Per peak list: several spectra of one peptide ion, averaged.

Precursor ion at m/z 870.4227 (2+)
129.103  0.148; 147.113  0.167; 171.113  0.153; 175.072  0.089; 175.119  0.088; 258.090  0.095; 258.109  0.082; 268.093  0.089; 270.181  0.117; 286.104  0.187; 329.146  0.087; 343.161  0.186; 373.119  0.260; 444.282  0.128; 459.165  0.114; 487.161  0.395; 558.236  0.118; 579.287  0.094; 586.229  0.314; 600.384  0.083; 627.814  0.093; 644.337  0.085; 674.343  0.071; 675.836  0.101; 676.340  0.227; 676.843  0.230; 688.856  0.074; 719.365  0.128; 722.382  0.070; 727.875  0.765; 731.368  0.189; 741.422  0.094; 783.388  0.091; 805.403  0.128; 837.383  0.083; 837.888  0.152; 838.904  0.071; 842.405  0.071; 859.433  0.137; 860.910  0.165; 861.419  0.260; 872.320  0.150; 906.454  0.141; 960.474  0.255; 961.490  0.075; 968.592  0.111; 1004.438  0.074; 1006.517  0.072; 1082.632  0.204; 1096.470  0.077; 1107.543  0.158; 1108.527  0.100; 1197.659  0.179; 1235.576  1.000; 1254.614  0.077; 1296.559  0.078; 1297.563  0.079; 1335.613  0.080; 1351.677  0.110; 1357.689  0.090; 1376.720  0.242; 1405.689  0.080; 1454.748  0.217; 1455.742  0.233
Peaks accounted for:
m/z 147.113: y1 +K
m/z 444.282: y4 +PTV
m/z 600.384: y5 +R
m/z 968.592: y9
m/z 1082.632: y10 +N
m/z 1197.659: y11 +D
m/z 1357.689: y12 +C(+57.02)
m/z 1454.748: y13 +P
m/z 727.875: y13^2
m/z 286.104: b2 +(+27.99)-EQ
m/z 1296.559: b11
m/z 129.103: y1-H2O
m/z 719.365: y13-NH3^2
m/z 783.388: y14-NH3^2
m/z 268.093: b2-H2O
m/z 258.109: a2
m/z 861.419: precursor-H2O^2
m/z 329.146: int. DNV
m/z 373.119: int. PC(+57.02)D
m/z 487.161: int. PC(+57.02)DN
m/z 586.229: int. PC(+57.02)DNV
m/z 1297.563: b11 13C
m/z 1455.742: y13 13C
ID: (+27.99)-EQPC(+57.02)DNVPATRPTVK
ID confidence: secure, 99%
Modified residues: formylation on the N-terminus and carbamidomethylation on C4
Backbone bonds with an ion: 8 of 14
Protein match: Periplasmic trehalase (treA, P13482)
Protein positions: 536-550
Protein's organism: Escherichia coli
Order not fixed by the main ion series: E1-Q2, V7-T10, P12-V14

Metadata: Sample source (organism): Escherichia coli. Fragment ions were generated by HCD.